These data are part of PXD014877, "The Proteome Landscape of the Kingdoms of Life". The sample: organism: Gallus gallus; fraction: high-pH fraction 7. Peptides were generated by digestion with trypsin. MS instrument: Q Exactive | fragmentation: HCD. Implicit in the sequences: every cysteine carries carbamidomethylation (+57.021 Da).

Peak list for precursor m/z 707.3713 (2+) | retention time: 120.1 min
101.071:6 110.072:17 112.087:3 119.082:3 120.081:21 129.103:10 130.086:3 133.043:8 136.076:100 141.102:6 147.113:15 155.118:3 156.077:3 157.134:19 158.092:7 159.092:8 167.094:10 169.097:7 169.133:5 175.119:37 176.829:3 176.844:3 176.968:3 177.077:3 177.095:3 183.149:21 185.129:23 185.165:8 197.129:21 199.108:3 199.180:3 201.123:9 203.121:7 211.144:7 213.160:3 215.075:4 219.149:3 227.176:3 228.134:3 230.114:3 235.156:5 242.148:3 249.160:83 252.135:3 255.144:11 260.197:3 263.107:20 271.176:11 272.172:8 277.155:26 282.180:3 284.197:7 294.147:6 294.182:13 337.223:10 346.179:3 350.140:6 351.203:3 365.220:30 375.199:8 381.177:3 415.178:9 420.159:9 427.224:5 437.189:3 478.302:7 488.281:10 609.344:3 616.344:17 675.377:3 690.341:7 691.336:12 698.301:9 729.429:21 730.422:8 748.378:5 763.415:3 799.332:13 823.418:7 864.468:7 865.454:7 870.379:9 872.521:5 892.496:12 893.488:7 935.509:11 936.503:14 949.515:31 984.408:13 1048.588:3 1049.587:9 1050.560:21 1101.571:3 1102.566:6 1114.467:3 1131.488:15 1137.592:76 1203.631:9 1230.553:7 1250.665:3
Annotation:
ion	m/z
y1	175.119
y3	375.199
y4	488.281
y5	616.344
y6	729.429
y6^2	365.220
y7	892.496
y8	949.515
y9	1050.560
y10	1137.592
y11	1250.665
b2	277.155
y1-NH3	158.092
b3-H2O	346.179
a2	249.160
int(IA-CO)	157.134
int(IA)	185.129
int(LS)	201.123
int(LQ)	242.148
Q immonium	101.071
R-NH3 immonium	112.087
Y immonium	136.076
First choice: YLSTGYLQIAER
Estimated confidence: very high, 99%
Runners-up: nothing close
Elemental formula: C64H100N16O20 | Theoretical neutral mass: 1412.7300 Da | Precursor error: -1.4 ppm | Intensity explained: 49% | Order taken from the database: A10-E11